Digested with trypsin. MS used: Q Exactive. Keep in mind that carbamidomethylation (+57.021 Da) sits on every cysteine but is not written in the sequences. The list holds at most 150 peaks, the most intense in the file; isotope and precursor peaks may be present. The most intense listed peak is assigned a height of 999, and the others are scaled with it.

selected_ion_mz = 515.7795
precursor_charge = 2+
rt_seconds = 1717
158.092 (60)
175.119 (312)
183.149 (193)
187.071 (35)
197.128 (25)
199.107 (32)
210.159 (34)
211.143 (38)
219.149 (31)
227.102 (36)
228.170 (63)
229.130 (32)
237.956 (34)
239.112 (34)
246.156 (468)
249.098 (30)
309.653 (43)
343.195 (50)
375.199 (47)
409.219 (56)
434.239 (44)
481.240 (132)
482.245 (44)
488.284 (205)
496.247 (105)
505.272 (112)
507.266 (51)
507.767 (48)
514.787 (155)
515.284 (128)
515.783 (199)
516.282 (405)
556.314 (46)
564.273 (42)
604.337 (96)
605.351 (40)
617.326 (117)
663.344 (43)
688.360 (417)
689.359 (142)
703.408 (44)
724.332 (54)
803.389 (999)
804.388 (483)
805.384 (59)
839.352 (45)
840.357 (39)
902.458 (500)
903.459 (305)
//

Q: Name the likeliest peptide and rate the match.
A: KVDAEIEAR - 99%

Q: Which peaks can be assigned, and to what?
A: y1-NH3 = 158.092; y1 = 175.119; int. DA = 187.071; b4-NH3 2+ = 199.107; b2-H2O = 210.159; b2-NH3 = 211.143; b2 = 228.170; y2-NH3 = 229.130; y2 = 246.156; b3 = 343.195; y3 = 375.199; y4 = 488.284; prec-NH3 2+ = 507.266; prec-NH3 2+ 13C = 507.767; prec 2+ = 515.783; y5 = 617.326; y6 = 688.360; y6 13C = 689.359; y7 = 803.389; y7 13C = 804.388; y8 = 902.458; y8 13C = 903.459

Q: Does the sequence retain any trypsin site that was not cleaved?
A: Missed cleavage count: 1; located after K1.

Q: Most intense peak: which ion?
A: The ion observed at m/z 803.389 is y7. It represents the last 7 residues (DAEIEAR), charge 1+.